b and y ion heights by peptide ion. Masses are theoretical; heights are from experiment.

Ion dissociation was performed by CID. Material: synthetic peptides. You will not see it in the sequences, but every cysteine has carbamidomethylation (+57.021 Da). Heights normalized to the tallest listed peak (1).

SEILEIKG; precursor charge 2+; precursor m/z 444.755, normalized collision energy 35
204.134 = 0.10 (y2+)
217.082 = 0.59 (b2+)
317.218 = 0.17 (y3+)
330.166 = 0.37 (b3+)
336.718 = 0.06 (y6++)
401.239 = 0.02 (y7++)
407.239 = 0.43 (b7++)
559.345 = 0.59 (y5+)
572.293 = 0.14 (b5+)
672.429 = 1.00 (y6+)
685.377 = 0.24 (b6+)

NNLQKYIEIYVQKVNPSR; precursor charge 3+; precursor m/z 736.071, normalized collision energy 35
229.093 = 0.02 (b2+)
342.177 = 0.02 (b3+)
350.709 = 0.07 (y6++)
359.204 = 0.15 (y3+)
414.738 = 0.05 (y7++)
464.272 = 0.17 (y8++)
470.236 = 0.05 (b4+)
473.247 = 0.32 (y4+)
502.264 = 0.05 (b8++)
545.804 = 0.24 (y9++)
558.806 = 0.02 (b9++)
572.315 = 0.51 (y5+)
598.331 = 0.20 (b5+)
602.346 = 0.29 (y10++)
640.338 = 0.05 (b10++)
666.867 = 0.37 (y11++)
689.872 = 0.12 (b11++)
700.410 = 0.34 (y6+)
723.409 = 0.39 (y12++)
753.901 = 0.02 (b12++)
761.394 = 0.10 (b6+)
804.941 = 1.00 (y13++)
817.949 = 0.05 (b13++)
828.469 = 0.29 (y7+)
867.483 = 0.07 (b14++)
868.988 = 0.07 (y14++)
874.478 = 0.15 (b7+)
924.504 = 0.10 (b15++)
927.537 = 0.44 (y8+)
933.018 = 0.05 (y15++)
973.031 = 0.07 (b16++)
1003.521 = 0.15 (b8+)
1016.547 = 0.05 (b17++)
1046.581 = 0.05 (y17++)
1090.600 = 0.10 (y9+)
1116.605 = 0.12 (b9+)
1203.684 = 0.02 (y10+)
1279.668 = 0.05 (b10+)
1378.737 = 0.02 (b11+)

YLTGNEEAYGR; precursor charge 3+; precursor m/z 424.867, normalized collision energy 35
175.119 = 0.03 (y1+)
198.106 = 0.08 (y3++)
232.140 = 0.14 (y2+)
233.624 = 0.08 (y4++)
277.155 = 0.01 (b2+)
298.145 = 0.03 (y5++)
362.667 = 0.03 (y6++)
378.202 = 0.03 (b3+)
395.204 = 1.00 (y3+)
466.241 = 0.37 (y4+)
498.723 = 0.04 (y9++)
549.267 = 0.02 (b5+)
595.283 = 0.05 (y5+)
678.309 = 0.01 (b6+)

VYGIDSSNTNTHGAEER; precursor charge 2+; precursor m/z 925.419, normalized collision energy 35
263.139 = 0.02 (b2+)
304.162 = 0.20 (y2+)
320.160 = 0.11 (b3+)
433.245 = 0.15 (b4+)
504.241 = 0.12 (y4+)
548.271 = 0.13 (b5+)
561.263 = 0.80 (y5+)
564.755 = 0.03 (y10++)
608.271 = 0.04 (y11++)
635.304 = 0.03 (b6+)
651.787 = 0.39 (y12++)
698.322 = 0.61 (y6+)
709.301 = 0.26 (y13++)
722.336 = 0.02 (b7+)
765.843 = 0.16 (y14++)
794.353 = 1.00 (y15++)
799.369 = 0.40 (y7+)
836.378 = 0.05 (b8+)
838.363 = 0.01 (b16++)
875.885 = 0.41 (y16++)
913.412 = 0.25 (y8+)
937.426 = 0.02 (b9+)
1014.460 = 0.34 (y9+)
1051.469 = 0.05 (b10+)
1128.503 = 0.35 (y10+)
1152.517 = 0.05 (b11+)
1215.535 = 0.36 (y11+)
1289.576 = 0.38 (b12+)
1302.567 = 0.70 (y12+)
1346.597 = 0.09 (b13+)
1417.594 = 0.68 (y13+)
1530.678 = 0.04 (y14+)
1546.677 = 0.20 (b15+)
1587.699 = 0.10 (y15+)
1675.719 = 0.11 (b16+)

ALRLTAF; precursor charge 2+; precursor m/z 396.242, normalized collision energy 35
166.086 = 0.55 (y1+)
185.128 = 0.04 (b2+)
237.123 = 0.22 (y2+)
313.703 = 0.05 (b6++)
338.171 = 0.04 (y3+)
341.230 = 0.08 (b3+)
451.255 = 0.04 (y4+)
454.314 = 0.06 (b4+)
555.361 = 0.30 (b5+)
607.356 = 0.16 (y5+)
626.398 = 1.00 (b6+)

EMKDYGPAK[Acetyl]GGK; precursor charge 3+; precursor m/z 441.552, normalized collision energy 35
147.113 = 0.02 (y1+)
204.134 = 0.02 (y2+)
216.134 = 0.03 (y4++)
261.090 = 0.28 (b2+)
300.179 = 1.00 (y6++)
328.690 = 0.17 (y7++)
362.652 = 0.01 (b6++)
389.185 = 0.01 (b3+)
410.222 = 0.05 (y8++)
431.261 = 0.20 (y4+)
502.298 = 0.16 (y5+)
531.783 = 0.08 (y10++)
588.771 = 0.02 (b11++)
597.303 = 0.03 (y11++)
599.351 = 0.28 (y6+)
656.373 = 0.02 (y7+)
724.297 = 0.01 (b6+)
892.387 = 0.03 (b8+)

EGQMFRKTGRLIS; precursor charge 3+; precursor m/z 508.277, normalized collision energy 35
315.130 = 0.14 (b3+)
323.698 = 0.14 (y6++)
446.170 = 0.14 (b4+)
465.796 = 0.71 (y8++)
489.745 = 0.07 (b8++)
539.330 = 1.00 (y9++)
545.341 = 0.29 (y5+)
604.850 = 0.71 (y10++)
646.388 = 0.43 (y6+)
668.880 = 0.29 (y11++)
697.390 = 0.14 (y12++)
709.390 = 0.14 (b12++)

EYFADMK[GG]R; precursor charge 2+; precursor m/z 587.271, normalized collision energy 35
175.119 = 0.07 (y1+)
293.113 = 0.21 (b2+)
332.166 = 0.01 (y4++)
367.684 = 0.06 (y5++)
417.257 = 0.32 (y2+)
440.182 = 0.17 (b3+)
441.219 = 0.65 (y6++)
500.216 = 0.02 (b7++)
511.219 = 0.06 (b4+)
522.750 = 0.14 (y7++)
548.297 = 0.59 (y3+)
626.246 = 0.07 (b5+)
663.324 = 1.00 (y4+)
734.361 = 0.85 (y5+)
757.286 = 0.05 (b6+)
881.430 = 0.69 (y6+)
999.424 = 0.06 (b7+)

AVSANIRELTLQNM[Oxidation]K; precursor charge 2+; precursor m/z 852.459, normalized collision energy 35
408.191 = 0.25 (y3+)
536.250 = 0.12 (y4+)
574.808 = 0.12 (y9++)
649.334 = 0.38 (y5+)
723.890 = 0.12 (y12++)
750.381 = 0.38 (y6+)
767.406 = 0.38 (y13++)
779.406 = 0.12 (b14++)
841.453 = 0.25 (b8+)
954.537 = 0.75 (b9+)
1055.584 = 0.50 (b10+)
1148.609 = 0.12 (y9+)
1168.668 = 1.00 (b11+)
1296.727 = 0.75 (b12+)
1410.770 = 0.25 (b13+)

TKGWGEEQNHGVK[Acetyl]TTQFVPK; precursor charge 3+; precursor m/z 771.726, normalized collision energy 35
230.150 = 0.03 (b2+)
244.166 = 0.10 (y2+)
287.171 = 0.01 (b3+)
343.234 = 0.02 (y3+)
473.251 = 0.03 (b4+)
490.302 = 0.02 (y4+)
495.785 = 0.02 (y8++)
530.272 = 0.02 (b5+)
545.319 = 0.01 (y9++)
573.830 = 0.01 (y10++)
584.263 = 0.04 (b10++)
612.773 = 0.03 (b11++)
618.361 = 0.01 (y5+)
642.359 = 0.05 (y11++)
659.315 = 0.03 (b6+)
662.307 = 0.11 (b12++)
699.380 = 0.03 (y12++)
719.409 = 0.05 (y6+)
747.360 = 0.08 (b13++)
763.410 = 0.21 (y13++)
788.357 = 0.01 (b7+)
797.884 = 0.02 (b14++)
820.456 = 0.05 (y7+)
827.931 = 0.03 (y14++)
848.408 = 0.02 (b15++)
892.452 = 0.04 (y15++)
912.437 = 0.12 (b16++)
920.963 = 0.29 (y16++)
985.971 = 0.17 (b17++)
990.562 = 0.08 (y8+)
1014.003 = 0.16 (y17++)
1030.459 = 0.02 (b9+)
1035.506 = 0.66 (b18++)
1042.513 = 1.00 (y18++)
1084.032 = 0.01 (b19++)
1089.630 = 0.04 (y9+)
1146.652 = 0.08 (y10+)
1167.518 = 0.04 (b10+)
1224.539 = 0.01 (b11+)
1283.711 = 0.02 (y11+)
1323.608 = 0.01 (b12+)
1840.919 = 0.02 (y16+)